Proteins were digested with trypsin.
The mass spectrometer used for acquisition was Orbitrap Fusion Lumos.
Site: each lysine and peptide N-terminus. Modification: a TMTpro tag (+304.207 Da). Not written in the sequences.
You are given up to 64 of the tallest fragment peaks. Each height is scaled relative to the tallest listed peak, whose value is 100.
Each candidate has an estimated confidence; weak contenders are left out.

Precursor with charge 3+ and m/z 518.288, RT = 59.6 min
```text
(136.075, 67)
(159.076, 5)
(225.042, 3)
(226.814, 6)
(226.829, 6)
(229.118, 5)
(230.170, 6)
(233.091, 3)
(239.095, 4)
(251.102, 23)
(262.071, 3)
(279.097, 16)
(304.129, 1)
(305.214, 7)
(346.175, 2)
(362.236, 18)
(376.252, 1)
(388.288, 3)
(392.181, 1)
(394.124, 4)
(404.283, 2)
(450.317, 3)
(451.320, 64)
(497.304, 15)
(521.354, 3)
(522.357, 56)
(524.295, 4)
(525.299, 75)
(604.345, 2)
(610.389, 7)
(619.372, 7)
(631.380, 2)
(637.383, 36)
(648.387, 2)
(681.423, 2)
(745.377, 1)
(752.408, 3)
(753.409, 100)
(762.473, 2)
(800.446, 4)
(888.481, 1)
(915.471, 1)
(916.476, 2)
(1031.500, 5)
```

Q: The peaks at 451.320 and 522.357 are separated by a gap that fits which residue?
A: Here the gap is 71.037, a match for alanine (A) with its residue mass of 71.037.

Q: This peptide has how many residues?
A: 8 residues in total.

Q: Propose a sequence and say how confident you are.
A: GYLDYDAK
Estimated probability: 0.99

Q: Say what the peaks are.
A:
imm(Y): 136.075
internal LD: 229.118
internal DY-CO: 251.102
internal DY: 279.097
tag ion: 305.214
b1: 362.236
internal YLD: 392.181
internal DYD: 394.124
y1: 451.320
a2: 497.304
y2: 522.357
b2: 525.299
a3: 610.389
y3-H2O: 619.372
y3: 637.383
b4: 753.409
y4: 800.446
a5: 888.481
y5: 915.471
b5: 916.476
b6: 1031.500